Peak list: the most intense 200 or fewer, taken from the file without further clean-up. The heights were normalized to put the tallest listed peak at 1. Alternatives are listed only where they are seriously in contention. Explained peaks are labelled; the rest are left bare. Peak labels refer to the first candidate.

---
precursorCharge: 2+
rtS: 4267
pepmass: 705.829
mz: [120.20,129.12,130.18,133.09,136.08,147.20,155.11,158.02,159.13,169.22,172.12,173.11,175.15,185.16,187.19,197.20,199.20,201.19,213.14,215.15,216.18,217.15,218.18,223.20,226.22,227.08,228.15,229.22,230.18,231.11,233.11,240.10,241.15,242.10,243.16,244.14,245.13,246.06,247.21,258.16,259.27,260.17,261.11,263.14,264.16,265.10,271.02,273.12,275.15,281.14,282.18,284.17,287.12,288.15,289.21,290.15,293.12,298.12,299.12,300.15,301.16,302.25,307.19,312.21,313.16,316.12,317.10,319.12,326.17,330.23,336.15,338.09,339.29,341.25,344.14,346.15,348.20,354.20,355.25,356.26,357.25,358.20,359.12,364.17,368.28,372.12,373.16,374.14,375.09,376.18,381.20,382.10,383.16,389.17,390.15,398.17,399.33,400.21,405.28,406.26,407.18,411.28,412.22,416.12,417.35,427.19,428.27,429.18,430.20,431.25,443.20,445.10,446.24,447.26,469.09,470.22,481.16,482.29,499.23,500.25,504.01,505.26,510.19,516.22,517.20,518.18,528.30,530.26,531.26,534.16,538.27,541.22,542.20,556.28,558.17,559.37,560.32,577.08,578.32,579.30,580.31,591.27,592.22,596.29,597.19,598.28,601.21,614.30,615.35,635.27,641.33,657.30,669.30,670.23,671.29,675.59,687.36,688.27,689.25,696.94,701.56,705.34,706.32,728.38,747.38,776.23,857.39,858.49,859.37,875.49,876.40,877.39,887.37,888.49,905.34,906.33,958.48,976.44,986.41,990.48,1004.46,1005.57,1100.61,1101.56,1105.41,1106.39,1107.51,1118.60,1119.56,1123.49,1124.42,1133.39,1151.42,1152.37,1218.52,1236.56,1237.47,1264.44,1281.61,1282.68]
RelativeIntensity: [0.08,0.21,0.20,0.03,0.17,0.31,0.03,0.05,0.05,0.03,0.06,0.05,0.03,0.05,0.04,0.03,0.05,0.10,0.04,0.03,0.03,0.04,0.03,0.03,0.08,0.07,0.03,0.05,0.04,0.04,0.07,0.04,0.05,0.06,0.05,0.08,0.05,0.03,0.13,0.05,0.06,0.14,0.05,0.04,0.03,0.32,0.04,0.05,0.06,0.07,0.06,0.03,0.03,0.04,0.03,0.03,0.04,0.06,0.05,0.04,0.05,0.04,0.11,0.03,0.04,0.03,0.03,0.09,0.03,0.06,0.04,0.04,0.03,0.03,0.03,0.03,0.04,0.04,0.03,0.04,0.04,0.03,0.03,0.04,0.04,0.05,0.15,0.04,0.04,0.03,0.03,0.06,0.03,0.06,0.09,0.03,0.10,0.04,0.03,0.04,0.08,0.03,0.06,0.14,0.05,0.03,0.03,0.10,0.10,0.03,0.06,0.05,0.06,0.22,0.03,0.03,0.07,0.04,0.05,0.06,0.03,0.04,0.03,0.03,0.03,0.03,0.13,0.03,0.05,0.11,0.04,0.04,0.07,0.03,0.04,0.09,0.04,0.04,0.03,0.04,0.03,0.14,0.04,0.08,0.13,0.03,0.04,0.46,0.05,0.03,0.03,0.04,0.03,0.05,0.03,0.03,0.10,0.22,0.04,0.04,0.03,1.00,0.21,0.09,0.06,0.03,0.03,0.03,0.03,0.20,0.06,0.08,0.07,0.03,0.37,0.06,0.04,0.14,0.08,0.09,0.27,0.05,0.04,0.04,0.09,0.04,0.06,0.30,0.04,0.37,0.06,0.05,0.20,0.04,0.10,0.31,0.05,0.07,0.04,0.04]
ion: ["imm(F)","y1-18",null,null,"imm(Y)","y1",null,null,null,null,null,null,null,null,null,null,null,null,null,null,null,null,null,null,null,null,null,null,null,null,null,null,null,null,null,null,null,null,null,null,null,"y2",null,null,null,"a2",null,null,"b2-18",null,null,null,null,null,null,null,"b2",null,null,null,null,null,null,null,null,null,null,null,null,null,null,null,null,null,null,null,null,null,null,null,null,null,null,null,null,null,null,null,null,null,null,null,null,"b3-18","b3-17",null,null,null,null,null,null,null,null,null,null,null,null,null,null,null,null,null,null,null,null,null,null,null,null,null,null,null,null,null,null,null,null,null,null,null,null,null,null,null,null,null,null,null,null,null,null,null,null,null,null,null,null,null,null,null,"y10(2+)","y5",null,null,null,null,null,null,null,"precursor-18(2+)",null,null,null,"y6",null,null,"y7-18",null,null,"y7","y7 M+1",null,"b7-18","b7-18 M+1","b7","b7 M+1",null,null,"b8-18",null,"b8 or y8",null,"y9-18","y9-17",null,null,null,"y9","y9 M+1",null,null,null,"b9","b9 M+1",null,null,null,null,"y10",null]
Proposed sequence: EYNEFAEVFLK and a sodium ion in place of a proton (+21.982 Da), position not fixed by the fragments [highly likely]
From protein: Importin-7 (IPO7, O95373) | Observed mass: 1409.643 Da

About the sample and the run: The sample under study is from Homo sapiens. Peptides were produced with trypsin as the protease. Run on Q Exactive HF, fragmented with HCD. Expect fragment mass errors of up to 0.5 m/z.